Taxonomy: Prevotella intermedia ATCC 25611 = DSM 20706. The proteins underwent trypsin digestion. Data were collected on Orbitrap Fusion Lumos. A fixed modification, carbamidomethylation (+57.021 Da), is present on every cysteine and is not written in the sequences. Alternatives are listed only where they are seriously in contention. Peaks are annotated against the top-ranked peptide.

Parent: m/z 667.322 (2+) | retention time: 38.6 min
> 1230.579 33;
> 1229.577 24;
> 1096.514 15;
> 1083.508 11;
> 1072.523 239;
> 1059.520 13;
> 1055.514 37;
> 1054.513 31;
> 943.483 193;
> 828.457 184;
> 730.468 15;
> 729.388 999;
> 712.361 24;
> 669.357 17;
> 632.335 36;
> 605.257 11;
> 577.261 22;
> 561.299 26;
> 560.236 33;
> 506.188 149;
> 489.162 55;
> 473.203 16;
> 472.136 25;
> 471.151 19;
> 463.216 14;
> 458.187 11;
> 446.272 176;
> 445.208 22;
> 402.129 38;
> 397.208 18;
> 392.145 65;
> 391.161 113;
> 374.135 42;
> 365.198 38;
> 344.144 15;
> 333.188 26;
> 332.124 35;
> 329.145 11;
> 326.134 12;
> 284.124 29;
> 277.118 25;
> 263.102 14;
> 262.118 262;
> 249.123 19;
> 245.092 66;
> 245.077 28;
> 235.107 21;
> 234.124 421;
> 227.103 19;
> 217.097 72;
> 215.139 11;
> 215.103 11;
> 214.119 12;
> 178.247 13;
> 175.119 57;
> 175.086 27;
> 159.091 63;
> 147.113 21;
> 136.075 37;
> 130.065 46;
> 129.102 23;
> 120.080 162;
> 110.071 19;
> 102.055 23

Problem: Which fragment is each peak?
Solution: y1 +R (175.119), y3 +SA (333.188), y4 +L (446.272), y5 +D (561.299), y6 +A (632.335), y7 +P (729.388), y7²⁺ (365.198), y8 +V (828.457), y9 +D (943.483), y10 +E (1072.523), b2 +NF (262.118), b3 +E (391.161), b4 +D (506.188), b5 +V (605.257), y7-NH3 (712.361), y10-H2O (1054.513), b2-NH3 (245.092), b3-NH3 (374.135), b4-NH3 (489.162), a2 (234.124), a5 (577.261), internal DV (215.103), internal ED (245.077), internal FE-CO (249.123), internal FE (277.118), internal PAD (284.124), internal EDV-H2O (326.134), internal EDV (344.144), internal FED (392.145), internal PADL (397.208), imm E (102.055), imm F (120.080), y10-H2O iso1 (1055.514)

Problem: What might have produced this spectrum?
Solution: NFEDVPADLSAR
ID confidence: 99%

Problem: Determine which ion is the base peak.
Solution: m/z: 729.388 | Ion: y7 | Description: the last 7 residues (PADLSAR), charge 1+